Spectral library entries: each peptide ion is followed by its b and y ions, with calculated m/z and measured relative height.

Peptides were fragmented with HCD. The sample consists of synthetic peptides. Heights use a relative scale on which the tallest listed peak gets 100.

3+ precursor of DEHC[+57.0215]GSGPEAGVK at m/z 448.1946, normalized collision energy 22
<pre>
1) (147.113 5.8) "y1"
2) (187.624 0.5) "y4(2+)"
3) (245.077 3.4) "b2"
4) (246.181 1.4) "y2"
5) (271.587 0.4) "b4(2+)"
6) (300.098 3.6) "b5(2+)"
7) (300.671 100.0) "y6(2+)"
8) (303.203 11.7) "y3"
9) (329.182 43.1) "y7(2+)"
10) (343.614 13.1) "b6(2+)"
11) (372.124 19.5) "b7(2+)"
12) (372.698 4.4) "y8(2+)"
13) (374.240 28.7) "y4"
14) (382.136 3.9) "b3"
15) (401.209 0.4) "y9(2+)"
16) (420.651 5.5) "b8(2+)"
17) (481.224 1.8) "y10(2+)"
18) (485.172 10.7) "b9(2+)"
19) (503.282 27.6) "y5"
20) (520.691 2.9) "b10(2+)"
21) (542.166 3.2) "b4"
22) (549.201 2.2) "b11(2+)"
23) (549.753 12.1) "y11(2+)"
24) (598.735 0.5) "b12(2+)"
25) (599.188 12.4) "b5"
26) (600.335 65.0) "y6"
27) (614.275 1.8) "y12(2+)"
28) (657.357 38.8) "y7"
29) (686.220 21.8) "b6"
30) (743.241 41.6) "b7"
31) (744.389 4.8) "y8"
32) (801.410 0.5) "y9"
33) (969.337 1.5) "b9"
34) (1097.395 1.3) "b11"
</pre>

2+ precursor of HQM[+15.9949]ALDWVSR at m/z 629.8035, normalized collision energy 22
<pre>
1) (175.119 21.2) "y1"
2) (262.151 14.1) "y2"
3) (266.125 100.0) "b2"
4) (361.219 7.9) "y3"
5) (413.160 9.6) "b3"
6) (484.197 7.2) "b4"
7) (547.299 99.9) "y4"
8) (561.274 90.7) "y9(2+)"
9) (597.281 11.1) "b5"
10) (662.326 25.1) "y5"
11) (712.308 66.6) "b6"
12) (775.410 11.4) "y6"
13) (846.447 22.8) "y7"
14) (898.388 5.1) "b7"
15) (993.482 66.9) "y8"
16) (997.456 6.4) "b8"
17) (1084.488 5.6) "b9"
18) (1121.541 27.8) "y9"
</pre>

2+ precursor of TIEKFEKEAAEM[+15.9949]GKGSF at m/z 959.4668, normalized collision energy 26
<pre>
1) (215.139 18.7) "b2"
2) (344.182 14.2) "b3"
3) (438.235 15.1) "y4"
4) (472.277 8.6) "b4"
5) (495.256 27.2) "y5"
6) (619.345 20.9) "b5"
7) (642.292 24.4) "y6"
8) (712.342 3.7) "b12(2+)"
9) (748.388 30.0) "b6"
10) (771.334 16.3) "y7"
11) (787.880 43.5) "y14(2+)"
12) (804.901 100.0) "b14(2+)"
13) (833.411 35.5) "b15(2+)"
14) (842.371 21.6) "y8"
15) (852.401 43.0) "y15(2+)"
16) (876.483 15.0) "b7"
17) (876.927 65.3) "b16(2+)"
18) (913.408 20.5) "y9"
19) (1005.525 17.6) "b8"
20) (1042.451 23.3) "y10"
21) (1076.562 18.9) "b9"
22) (1147.599 21.0) "b10"
23) (1170.546 22.1) "y11"
24) (1276.642 22.7) "b11"
25) (1299.589 13.8) "y12"
26) (1423.677 6.9) "b12"
27) (1446.657 13.8) "y13"
28) (1480.699 3.2) "b13"
29) (1574.752 2.8) "y14"
</pre>

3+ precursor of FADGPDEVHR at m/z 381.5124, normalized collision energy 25
<pre>
1) (156.593 2.0) "y2(2+)"
2) (175.119 18.2) "y1"
3) (206.127 3.1) "y3(2+)"
4) (219.113 23.7) "b2"
5) (270.648 1.7) "y4(2+)"
6) (312.178 28.9) "y2"
7) (328.162 1.9) "y5(2+)"
8) (334.140 3.6) "b3"
9) (376.688 70.1) "y6(2+)"
10) (391.161 2.5) "b4"
11) (405.199 100.0) "y7(2+)"
12) (411.246 23.9) "y3"
13) (462.712 64.8) "y8(2+)"
14) (498.231 31.4) "y9(2+)"
15) (540.289 21.8) "y4"
16) (603.241 1.7) "b6"
17) (655.316 27.3) "y5"
18) (732.284 2.4) "b7"
19) (752.369 12.0) "y6"
20) (809.390 9.1) "y7"
21) (924.417 0.9) "y8"
</pre>